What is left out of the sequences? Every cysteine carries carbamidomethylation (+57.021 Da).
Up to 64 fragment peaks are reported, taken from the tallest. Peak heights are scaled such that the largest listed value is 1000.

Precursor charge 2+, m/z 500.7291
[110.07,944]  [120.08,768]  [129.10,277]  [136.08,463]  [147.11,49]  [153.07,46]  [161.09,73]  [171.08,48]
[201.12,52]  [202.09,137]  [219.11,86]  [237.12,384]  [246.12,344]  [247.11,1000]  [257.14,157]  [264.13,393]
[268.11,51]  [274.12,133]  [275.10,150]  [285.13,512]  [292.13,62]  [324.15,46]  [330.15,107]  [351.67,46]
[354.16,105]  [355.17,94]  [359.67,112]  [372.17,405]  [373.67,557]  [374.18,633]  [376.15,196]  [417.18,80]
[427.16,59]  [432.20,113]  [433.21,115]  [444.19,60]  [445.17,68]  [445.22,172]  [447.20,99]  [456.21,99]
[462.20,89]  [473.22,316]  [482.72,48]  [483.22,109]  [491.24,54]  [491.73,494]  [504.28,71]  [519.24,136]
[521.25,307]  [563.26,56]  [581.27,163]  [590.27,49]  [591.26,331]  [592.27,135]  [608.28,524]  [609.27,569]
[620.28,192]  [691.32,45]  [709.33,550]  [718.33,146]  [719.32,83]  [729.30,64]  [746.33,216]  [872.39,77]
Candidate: QYTSFHFA
Confidence in the match: near certain
Modified residues: none | Theoretical neutral mass: 999.4450 Da | Bonds covered: 7 of 7 | Protein match: Serpin B3 (SERPINB3, P29508) | Residues: 215-222 | Species: Homo sapiens
Annotation:
y2: 237.12
y3: 374.18
y4: 521.25
y5: 608.28
y6: 709.33
y6(2+): 355.17
y7: 872.39
b2: 292.13
b7(2+): 456.21
y2-H2O: 219.11
y5-H2O: 590.27
y6-H2O: 691.32
b2-H2O: 274.12
b2-NH3: 275.10
b3-NH3: 376.15
b4-H2O: 462.20
b5-H2O: 609.27
b6-H2O: 746.33
b6-H2O(2+): 373.67
b7-H2O(2+): 447.20
a2: 264.13
precursor-H2O(2+): 491.73
internal FH-CO: 257.14
internal FH: 285.13
internal SFH-H2O: 354.16
internal SFH: 372.17
internal FHF: 432.20
internal TSFH: 473.22
internal SFHF: 519.24
imm(H): 110.07
imm(F): 120.08
imm(Y): 136.08

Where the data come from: Species: Homo sapiens. The technique used to fragment the peptides was HCD.